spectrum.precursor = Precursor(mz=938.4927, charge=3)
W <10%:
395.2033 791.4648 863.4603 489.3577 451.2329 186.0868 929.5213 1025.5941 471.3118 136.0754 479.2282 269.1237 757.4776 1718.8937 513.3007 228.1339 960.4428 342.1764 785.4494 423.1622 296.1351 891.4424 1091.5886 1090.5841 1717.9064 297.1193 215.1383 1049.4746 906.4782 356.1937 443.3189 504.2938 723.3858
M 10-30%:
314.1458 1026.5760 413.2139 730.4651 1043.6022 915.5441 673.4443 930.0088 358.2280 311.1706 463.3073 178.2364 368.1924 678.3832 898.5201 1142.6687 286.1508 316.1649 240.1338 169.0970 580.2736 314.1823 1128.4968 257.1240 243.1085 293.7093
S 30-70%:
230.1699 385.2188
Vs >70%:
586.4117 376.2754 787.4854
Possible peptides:
- AGGAGVPAFYTSTGYGTLVQQGGSPIK(+229.16) [99%]
Modifications: a TMT 6/10/11-plex tag on K27 | Formula: C124[13C]4H198N31[15N]O39 | Calculated monoisotopic mass: 2812.4598 Da | Precursor mass error: -1.3 ppm | Matched intensity: 71% | Cleavages seen: 14 of 26 | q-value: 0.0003 | Protein match: Succinyl-CoA:3-ketoacid-coenzyme A transferase (OXCT1, A0ABI7Z1F6) | Residues: 147-173 | Neutral mass: 2812.456 Da
Annotated peaks:
m/z 586.4117: y3
m/z 376.2754: y1
m/z 787.4854: y6
m/z 230.1699: intact tag
m/z 385.2188: a6
m/z 314.1458: b5
m/z 1026.5760: y8-NH3
m/z 413.2139: b6
m/z 730.4651: y5
m/z 1043.6022: y8
m/z 915.5441: y7
m/z 673.4443: y4
m/z 898.5201: y7-NH3
m/z 1142.6687: y9
m/z 286.1508: a5
m/z 316.1649: PAF internal
m/z 169.0970: PA internal
m/z 580.2736: PAFYT internal
m/z 257.1240: b4
m/z 243.1085: QGG internal
m/z 293.7093: y3²⁺
m/z 395.2033: b6-H2O
m/z 489.3577: y2
m/z 186.0868: b3
m/z 1025.5941: y8-H2O
m/z 136.0754: immonium Y
m/z 479.2282: PAFY internal
m/z 513.3007: y8-H2O²⁺
m/z 228.1339: VQ internal
m/z 296.1351: b5-H2O
m/z 891.4424: b10
m/z 215.1383: TL internal
m/z 356.1937: VQQ internal

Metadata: The sample analysed here came from Felis catus. Sample conditions: material: kidney medulla. Proteolysis was carried out with trypsin. Note that the instrument was Orbitrap Fusion Lumos.